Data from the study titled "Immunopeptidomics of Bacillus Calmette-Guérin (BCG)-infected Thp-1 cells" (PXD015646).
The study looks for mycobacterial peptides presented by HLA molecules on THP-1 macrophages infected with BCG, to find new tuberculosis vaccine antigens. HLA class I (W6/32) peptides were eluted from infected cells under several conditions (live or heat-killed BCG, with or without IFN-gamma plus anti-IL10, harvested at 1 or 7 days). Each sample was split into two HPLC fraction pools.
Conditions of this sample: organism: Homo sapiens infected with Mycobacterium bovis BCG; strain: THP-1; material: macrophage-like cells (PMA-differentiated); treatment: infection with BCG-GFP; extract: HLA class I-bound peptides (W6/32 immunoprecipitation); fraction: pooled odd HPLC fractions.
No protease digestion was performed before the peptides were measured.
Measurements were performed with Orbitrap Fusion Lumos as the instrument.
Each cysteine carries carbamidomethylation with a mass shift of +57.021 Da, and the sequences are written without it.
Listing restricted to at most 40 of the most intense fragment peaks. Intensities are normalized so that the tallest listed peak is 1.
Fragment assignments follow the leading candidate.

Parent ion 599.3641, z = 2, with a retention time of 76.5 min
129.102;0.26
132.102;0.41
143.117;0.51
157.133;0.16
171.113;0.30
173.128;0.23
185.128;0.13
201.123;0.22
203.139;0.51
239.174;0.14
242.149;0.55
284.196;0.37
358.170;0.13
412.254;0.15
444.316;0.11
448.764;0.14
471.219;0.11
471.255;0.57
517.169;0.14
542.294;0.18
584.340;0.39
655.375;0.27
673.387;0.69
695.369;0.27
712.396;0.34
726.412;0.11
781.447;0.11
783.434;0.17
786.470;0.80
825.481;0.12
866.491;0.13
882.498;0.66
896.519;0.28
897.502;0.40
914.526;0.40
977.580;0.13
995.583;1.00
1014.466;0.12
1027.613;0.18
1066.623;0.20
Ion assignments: b9 995.58; y7 786.47; y6 673.39; b8 882.50; int(INDK) 471.26; int(LQ) 242.15; a2 143.12; y2 203.14; y1 132.10; y8-NH3 897.50; y8 914.53; b3 284.20; b2 171.11; y8-H2O 896.52; y6-H2O 655.38; b10 1066.62; y9 1027.61; b4 412.25; y8-H2O²⁺ 448.76; int(NDK) 358.17; y2-H2O 185.13; b9-H2O 977.58; int(QIND) 471.22; y4 444.32
Assignment: GLLQINDKIAL 99%
Mods: none
Formula: C54H96N14O16
Monoisotopic mass: 1196.7129 Da
Cleavages seen: 8 of 10
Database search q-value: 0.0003
Source protein: Origin recognition complex subunit 4 (ORC4, O43929)
Protein positions: 101-111
Measured neutral mass: 1196.714 Da
Residues the ladder does not order: G1-L2, N6-D7